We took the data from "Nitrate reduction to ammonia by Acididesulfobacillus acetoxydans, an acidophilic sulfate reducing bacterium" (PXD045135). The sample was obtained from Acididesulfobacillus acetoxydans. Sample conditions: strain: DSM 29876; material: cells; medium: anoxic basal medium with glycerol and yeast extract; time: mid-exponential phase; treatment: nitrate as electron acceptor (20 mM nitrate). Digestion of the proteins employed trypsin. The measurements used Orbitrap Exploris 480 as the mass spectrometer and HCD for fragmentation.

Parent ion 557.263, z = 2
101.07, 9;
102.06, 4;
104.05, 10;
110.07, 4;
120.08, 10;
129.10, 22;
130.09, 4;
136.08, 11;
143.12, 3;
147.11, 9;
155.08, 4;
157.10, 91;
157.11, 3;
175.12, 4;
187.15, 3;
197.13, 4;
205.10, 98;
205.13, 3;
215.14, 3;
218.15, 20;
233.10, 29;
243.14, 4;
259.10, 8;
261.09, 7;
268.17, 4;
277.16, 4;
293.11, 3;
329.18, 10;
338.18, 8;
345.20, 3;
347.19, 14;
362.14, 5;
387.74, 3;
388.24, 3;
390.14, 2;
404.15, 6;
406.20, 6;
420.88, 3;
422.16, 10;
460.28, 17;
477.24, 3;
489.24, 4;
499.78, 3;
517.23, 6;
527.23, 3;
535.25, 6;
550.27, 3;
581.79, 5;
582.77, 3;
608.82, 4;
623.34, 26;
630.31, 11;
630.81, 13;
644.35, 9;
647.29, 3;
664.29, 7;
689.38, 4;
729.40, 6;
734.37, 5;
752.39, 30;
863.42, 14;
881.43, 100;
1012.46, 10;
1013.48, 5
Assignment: TMEEYLEAK - 99%
Theoretical neutral mass: 1112.5060 Da
Share of listed intensity explained: 64%
Backbone bonds with an ion: 7 of 8
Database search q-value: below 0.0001
Protein match: UDP-N-acetylmuramoyl-L-alanyl-D-glutamate--2,6-diaminopimelate ligase (murE, A0A8S0VYC2)
Protein's organism: Acididesulfobacillus acetoxydans
Residues whose order the peaks leave open: T1-M2
Matched peaks: 102.06: imm(E) | 104.05: imm(M) | 129.10: y1-H2O | 130.09: y1-NH3 | 136.08: imm(Y) | 147.11: y1 | 205.10: a2 | 215.14: internal LE-CO | 218.15: y2 | 233.10: b2 | 243.14: internal LE | 259.10: internal EE | 261.09: internal ME | 277.16: internal YL | 293.11: internal EY | 329.18: y3-H2O | 347.19: y3 | 362.14: b3 | 390.14: internal MEE | 404.15: internal EEY-H2O | 406.20: internal EYL | 422.16: internal EEY | 460.28: y4 | 623.34: y5 | 734.37: y6-H2O | 752.39: y6 | 863.42: y7-H2O | 881.43: y7